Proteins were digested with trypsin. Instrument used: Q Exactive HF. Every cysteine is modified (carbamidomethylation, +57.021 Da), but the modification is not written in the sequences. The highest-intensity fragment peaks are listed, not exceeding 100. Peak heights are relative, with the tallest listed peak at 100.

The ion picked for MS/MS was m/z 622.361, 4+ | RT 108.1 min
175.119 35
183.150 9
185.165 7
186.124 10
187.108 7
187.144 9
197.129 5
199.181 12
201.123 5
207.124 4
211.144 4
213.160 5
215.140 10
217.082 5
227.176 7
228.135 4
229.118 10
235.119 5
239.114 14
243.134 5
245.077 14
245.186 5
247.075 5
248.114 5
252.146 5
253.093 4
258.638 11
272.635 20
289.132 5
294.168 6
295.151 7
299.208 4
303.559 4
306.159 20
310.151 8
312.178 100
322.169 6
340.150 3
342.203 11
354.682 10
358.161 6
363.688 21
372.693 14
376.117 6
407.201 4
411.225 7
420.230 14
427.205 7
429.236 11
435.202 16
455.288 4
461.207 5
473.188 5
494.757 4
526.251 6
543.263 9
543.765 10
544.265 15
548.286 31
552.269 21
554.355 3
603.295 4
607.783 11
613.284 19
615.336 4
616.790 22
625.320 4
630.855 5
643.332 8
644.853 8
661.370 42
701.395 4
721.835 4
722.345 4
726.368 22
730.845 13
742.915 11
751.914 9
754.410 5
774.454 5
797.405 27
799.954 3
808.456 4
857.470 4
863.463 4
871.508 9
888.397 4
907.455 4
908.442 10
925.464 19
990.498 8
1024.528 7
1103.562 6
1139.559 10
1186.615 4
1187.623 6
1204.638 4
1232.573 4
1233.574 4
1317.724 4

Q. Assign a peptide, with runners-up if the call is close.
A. LGKPVGSDLLNGHITLPILLEMR
Reliability: confident

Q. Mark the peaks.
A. y1 at 175.119, y2-NH3 at 289.132, b3 at 299.208, y2 at 306.159, DLL internal at 342.203, SDLL internal at 429.236, y3 at 435.202, y4 at 548.286, b13²⁺ at 644.853, y5 at 661.370, b14²⁺ at 701.395, b15-H2O²⁺ at 742.915, b15²⁺ at 751.914, b8 at 754.410, y6 at 774.454, b16-NH3²⁺ at 799.954, b16²⁺ at 808.456, y7 at 871.508
Looks chimeric with: HTAPHVTLMDEIDVQALWDHR (4+), giving b2 at 239.114, b3 at 310.151, y2 at 312.178, b4 at 407.201, y3 at 427.205, b5 at 544.265, y4 at 613.284, b6 at 643.332, y5 at 726.368, y6 at 797.405, y7 at 925.464, y8 at 1024.528, y9 at 1139.559, b11 at 1232.573